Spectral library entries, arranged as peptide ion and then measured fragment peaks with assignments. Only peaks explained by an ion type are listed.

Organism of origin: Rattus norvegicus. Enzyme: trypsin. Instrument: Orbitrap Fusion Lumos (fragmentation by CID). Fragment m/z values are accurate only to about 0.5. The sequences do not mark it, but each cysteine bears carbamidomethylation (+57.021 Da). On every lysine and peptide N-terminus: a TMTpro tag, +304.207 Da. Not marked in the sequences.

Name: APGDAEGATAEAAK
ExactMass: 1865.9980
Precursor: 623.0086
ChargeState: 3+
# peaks
376.25;0.09 (b1)
451.30;0.82 (y1)
452.30;0.21 (y1 M+1)
504.31;0.04 (y2-H2O)
522.34;0.48 (y2)
523.31;0.16 (y2 M+1)
528.96;0.09 (b9-H2O++)
537.75;0.08 (b9++)
564.24;0.29 (b10-H2O++)
573.55;0.11 (b10++)
593.34;0.20 (y3)
594.35;0.07 (y3 M+1)
637.72;0.18 (b11++)
673.58;1.00 (b12++)
704.42;0.14 (y4-H2O)
709.11;0.99 (b13++)
722.38;0.19 (y4)
723.36;0.08 (y4 M+1)
973.52;0.06 (b8)
974.48;0.04 (b8 M+1)
Match confidence: 0.99

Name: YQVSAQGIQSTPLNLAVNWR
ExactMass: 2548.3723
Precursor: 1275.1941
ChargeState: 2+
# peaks
468.30;0.15 (b1)
475.28;0.07 (y3)
574.35;0.10 (y4)
596.36;0.28 (b2)
597.36;0.10 (b2 M+1)
645.36;0.16 (y5)
667.41;0.08 (a3)
695.41;0.37 (b3)
696.40;0.15 (b3 M+1)
758.40;0.11 (y6)
782.45;0.20 (b4)
783.32;0.09 (b4 M+1)
835.47;0.11 (b5-H2O)
853.49;0.22 (b5)
872.45;0.17 (y7)
873.50;0.10 (y7 M+1)
981.54;0.44 (b6)
982.59;0.22 (b6 M+1)
1038.56;0.23 (b7)
1039.54;0.15 (b7 M+1)
1082.62;1.00 (y9)
1123.61;0.09 (a8)
1151.63;0.48 (b8)
1152.60;0.36 (b8 M+1)
1183.65;0.19 (y10)
1253.71;0.13 (y11-NH3)
1366.68;0.12 (b10)
1367.73;0.10 (b10 M+1)
1381.72;0.08 (y12-NH3)
1398.78;0.27 (y12)
1449.78;0.25 (b11-H2O)
1450.77;0.30 (b11-NH3)
1467.79;0.20 (b11)
1568.81;0.22 (y14)
1678.88;0.10 (y15-H2O)
1696.92;0.09 (y15)
1767.95;0.09 (y16)
1855.01;0.14 (y17)
Match confidence: 0.99

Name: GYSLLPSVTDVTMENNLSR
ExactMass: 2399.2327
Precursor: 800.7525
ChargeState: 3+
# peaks
262.19;0.07 (y2)
489.28;0.08 (y4)
603.29;0.25 (y5)
604.34;0.09 (y5 M+1)
669.62;0.06 (b10++)
715.39;0.06 (y6-NH3)
719.22;0.26 (b11++)
725.41;0.18 (b4)
726.41;0.09 (b4 M+1)
732.34;0.31 (y6)
760.65;0.19 (b12-H2O++)
769.70;0.34 (b12++)
781.78;0.13 (y14++)
825.86;0.06 (b13-H2O++)
838.52;1.00 (b5 or y15++)
863.40;0.24 (y7)
864.39;0.12 (y7 M+1)
899.73;0.07 (b14++)
964.46;0.28 (y8)
965.44;0.17 (y8 M+1)
1013.84;0.11 (b16++)
1070.42;0.50 (b17++)
1113.87;0.08 (b18++)
1121.60;0.08 (b8)
1122.66;0.06 (b8 M+1)
1279.58;0.06 (y11)
1280.57;0.06 (y11 M+1)
Match confidence: 0.99

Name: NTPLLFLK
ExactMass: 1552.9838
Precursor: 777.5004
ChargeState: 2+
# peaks
419.25;0.30 (b1)
451.34;0.90 (y1)
452.34;0.13 (y1 M+1)
492.29;0.16 (a2)
520.29;0.55 (b2)
564.47;0.51 (y2)
702.40;0.11 (a4)
711.46;0.72 (y3)
730.42;0.35 (b4)
768.65;0.86 (precursor-H2O++)
824.50;0.32 (y4)
843.54;0.52 (b5)
844.45;0.10 (b5 M+1)
990.58;0.45 (b6)
991.47;0.14 (b6 M+1)
1034.69;1.00 (y6)
1035.65;0.22 (y6 M+1)
1103.65;0.54 (b7)
1104.60;0.15 (b7 M+1)
1135.71;0.24 (y7)
Match confidence: 0.99

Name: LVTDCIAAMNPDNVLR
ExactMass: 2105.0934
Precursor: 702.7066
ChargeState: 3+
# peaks
288.24;0.08 (y2)
501.30;0.17 (y4)
502.34;0.05 (y4 M+1)
515.40;0.05 (y9++)
517.35;0.12 (b2)
539.27;0.79 (b7++)
574.77;1.00 (b8++)
640.59;0.54 (b9++)
713.39;0.96 (y6)
714.38;0.47 (y6 M+1)
810.42;0.05 (y7-NH3)
827.38;0.68 (y7)
893.48;0.15 (b5)
894.47;0.08 (b5 M+1)
910.24;0.41 (b14++)
941.42;0.05 (y8-NH3)
958.52;0.33 (y8)
959.49;0.22 (y8 M+1)
966.85;0.13 (b15++)
1006.52;0.14 (b6)
1007.55;0.09 (b6 M+1)
1029.52;0.14 (y9)
1077.57;0.09 (b7)
1100.56;0.11 (y10)
1101.55;0.09 (y10 M+1)
1148.57;0.07 (b8)
Match confidence: 0.99

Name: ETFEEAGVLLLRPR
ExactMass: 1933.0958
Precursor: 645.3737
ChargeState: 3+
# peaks
272.18;0.06 (y2)
434.25;0.06 (b1)
462.36;0.05 (y8++)
498.00;0.32 (y9++)
506.38;0.08 (b6++)
524.33;0.07 (y4-NH3)
534.96;0.17 (b7++)
541.39;0.07 (y4)
562.49;0.18 (y10++)
584.33;0.04 (b8++)
627.31;1.00 (y11++)
636.41;0.07 (y5-H2O)
637.39;0.08 (y5-NH3)
682.43;0.12 (b3)
683.51;0.05 (b3 M+1)
767.57;0.11 (y6)
811.40;0.15 (b4)
812.48;0.05 (b4 M+1)
832.21;0.20 (b12++)
880.70;0.13 (b13++)
906.60;0.05 (y8-NH3)
940.46;0.13 (b5)
1068.52;0.11 (b7)
Match confidence: 0.99